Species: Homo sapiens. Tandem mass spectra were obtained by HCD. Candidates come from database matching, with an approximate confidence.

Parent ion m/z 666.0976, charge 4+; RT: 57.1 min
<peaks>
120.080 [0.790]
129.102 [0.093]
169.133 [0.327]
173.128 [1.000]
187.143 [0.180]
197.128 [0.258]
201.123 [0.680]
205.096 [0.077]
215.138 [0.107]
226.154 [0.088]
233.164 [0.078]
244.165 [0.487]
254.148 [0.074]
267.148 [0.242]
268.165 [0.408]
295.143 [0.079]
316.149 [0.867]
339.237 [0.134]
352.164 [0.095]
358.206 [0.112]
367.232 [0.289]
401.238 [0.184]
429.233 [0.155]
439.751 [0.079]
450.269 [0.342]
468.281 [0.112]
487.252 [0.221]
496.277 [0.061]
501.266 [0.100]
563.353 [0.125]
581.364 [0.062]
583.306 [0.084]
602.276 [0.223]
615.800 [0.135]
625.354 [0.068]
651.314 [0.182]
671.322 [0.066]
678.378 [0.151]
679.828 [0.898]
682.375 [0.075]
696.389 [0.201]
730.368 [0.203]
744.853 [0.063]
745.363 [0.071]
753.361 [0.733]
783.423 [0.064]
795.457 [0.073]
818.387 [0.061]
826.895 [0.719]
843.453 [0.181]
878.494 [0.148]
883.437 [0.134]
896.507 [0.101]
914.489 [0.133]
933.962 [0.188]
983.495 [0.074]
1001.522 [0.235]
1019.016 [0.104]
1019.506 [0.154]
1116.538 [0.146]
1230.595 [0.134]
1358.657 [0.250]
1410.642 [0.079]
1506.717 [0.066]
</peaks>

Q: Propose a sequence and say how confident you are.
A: SLDIPVAVTIFFGANDSALKDENPK - 0.99

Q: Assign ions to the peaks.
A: a2 = 173.128; y13²⁺ = 679.828; b3 = 316.149; F immonium = 120.080; y14²⁺ = 753.361; y15²⁺ = 826.895; b2 = 201.123; y2 = 244.165; int(PVA) = 268.165; int(PV-CO) = 169.133; int(PVAV) = 367.232; int(PV) = 197.128; y13 = 1358.657; int(FF-CO) = 267.148; y9 = 1001.522; y5 = 602.276; y4 = 487.252; y6 = 730.368; b7 = 696.389; y17²⁺ = 933.962; a4 = 401.238; y12²⁺ = 651.314; y7 = 843.453; int(TI-CO) = 187.143; b4 = 429.233; b7-H2O = 678.378; b9-H2O = 878.494; y10 = 1116.538; y11²⁺ = 615.800; y11 = 1230.595; y16²⁺ = 883.437; y8 = 914.489; y3 = 358.206; int(PVAVT) = 468.281; int(TI) = 215.138; y19²⁺ = 1019.016; b9 = 896.507; y9²⁺ = 501.266; int(FFG) = 352.164; y1-H2O = 129.102; y2-H2O = 226.154; int(FF) = 295.143; int(FG) = 205.096; y18²⁺ = 983.495; b8 = 795.457; b6 = 625.354; y14-NH3²⁺ = 744.853; int(PVAVTI) = 581.364; y15-NH3²⁺ = 818.387

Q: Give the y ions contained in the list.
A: y2, y3, y4, y5, y6, y7, y8, y9, y10, y11, y12, y13, y14, y15, y16, y17, y18 and y19.

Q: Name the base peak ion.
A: m/z 173.128 is due to a2, that is, the first 2 residues (SL), charge 1+, minus CO.

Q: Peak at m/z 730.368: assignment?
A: Identity of m/z 730.368: y6 - the last 6 residues (KDENPK), charge 1+.

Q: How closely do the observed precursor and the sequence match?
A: From the calculated m/z, 666.0997, an error of -3.2 ppm follows.